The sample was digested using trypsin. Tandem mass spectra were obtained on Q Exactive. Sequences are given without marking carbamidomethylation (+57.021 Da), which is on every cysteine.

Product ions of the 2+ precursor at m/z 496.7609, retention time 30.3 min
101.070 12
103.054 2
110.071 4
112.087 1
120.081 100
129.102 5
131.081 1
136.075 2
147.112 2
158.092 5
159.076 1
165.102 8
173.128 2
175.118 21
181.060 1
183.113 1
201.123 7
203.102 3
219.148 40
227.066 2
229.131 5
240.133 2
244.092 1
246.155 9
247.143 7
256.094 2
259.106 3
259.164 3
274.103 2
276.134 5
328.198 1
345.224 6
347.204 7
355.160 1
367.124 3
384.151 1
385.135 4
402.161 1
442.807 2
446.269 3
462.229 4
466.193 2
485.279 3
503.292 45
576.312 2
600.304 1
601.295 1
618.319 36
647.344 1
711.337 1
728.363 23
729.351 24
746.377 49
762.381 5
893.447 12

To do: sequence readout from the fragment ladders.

For precursor m/z 496.7609 and charge 2+: neutral mass 991.507 Da.

y series, reading in from the C-terminus, initial value water plus a proton (19.018):
y1 175.118: +156.100 = R
y2 246.155: +71.037 = A
y3 345.224: +99.069 = V
y4 446.269: +101.045 = T
y5 503.292: +57.023 = G
y6 618.319: +115.027 = D
y7 746.377: +128.058 = Q
y8 893.447: +147.070 = F
Taking the last y ion from MH+ leaves 99.07 = V

The peptide VFQDGTVAR is the match, with a theoretical mass of 991.509 Da.

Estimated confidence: 0.99
Fragment assignments:
101.070: imm. Q
112.087: imm. R-NH3
120.081: imm. F
131.081: internal GT-CO
158.092: y1-NH3
159.076: internal GT
173.128: internal TV-CO
175.118: y1
183.113: internal TV-H2O
201.123: internal TV
219.148: a2
229.131: b2-H2O
244.092: internal QD
246.155: y2
247.143: b2
256.094: internal DGT-H2O
274.103: internal DGT
276.134: internal FQ
328.198: y3-NH3
345.224: y3
347.204: a3
402.161: internal QDGT
446.269: y4
485.279: y5-H2O
503.292: y5
600.304: y6-H2O
601.295: y6-NH3
618.319: y6
728.363: y7-H2O
729.351: b7-H2O
746.377: y7
893.447: y8